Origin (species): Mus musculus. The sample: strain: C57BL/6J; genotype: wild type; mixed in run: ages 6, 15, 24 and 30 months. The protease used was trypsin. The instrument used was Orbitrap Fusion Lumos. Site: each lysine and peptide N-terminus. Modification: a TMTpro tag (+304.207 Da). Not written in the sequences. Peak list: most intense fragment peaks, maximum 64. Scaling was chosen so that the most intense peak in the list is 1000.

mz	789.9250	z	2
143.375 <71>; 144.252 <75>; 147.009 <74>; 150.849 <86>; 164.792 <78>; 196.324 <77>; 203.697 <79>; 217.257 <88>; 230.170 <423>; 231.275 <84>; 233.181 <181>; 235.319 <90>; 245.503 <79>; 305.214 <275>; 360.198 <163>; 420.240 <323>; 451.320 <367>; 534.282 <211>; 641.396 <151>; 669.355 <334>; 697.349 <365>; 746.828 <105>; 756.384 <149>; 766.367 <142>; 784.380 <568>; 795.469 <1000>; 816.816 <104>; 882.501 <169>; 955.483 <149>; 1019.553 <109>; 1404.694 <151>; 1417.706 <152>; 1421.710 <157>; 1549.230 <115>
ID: DNYSPGW[Trp->Kynurenin]K
How sure: 90%
Error: +1.2 ppm; Explained intensity: 60%; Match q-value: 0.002; Observed mass: 1577.835 Da; Stretches of unproven order: P5-G6
Peak assignments: 305.21 [cleaved tag], 420.24 [b1+], 451.32 [y1+], 534.28 [b2+], 641.40 [y2+], 669.36 [a3+], 697.35 [b3+], 756.38 [a4+], 766.37 [b4-H2O+], 784.38 [b4+], 795.47 [y4+], 882.50 [y5+]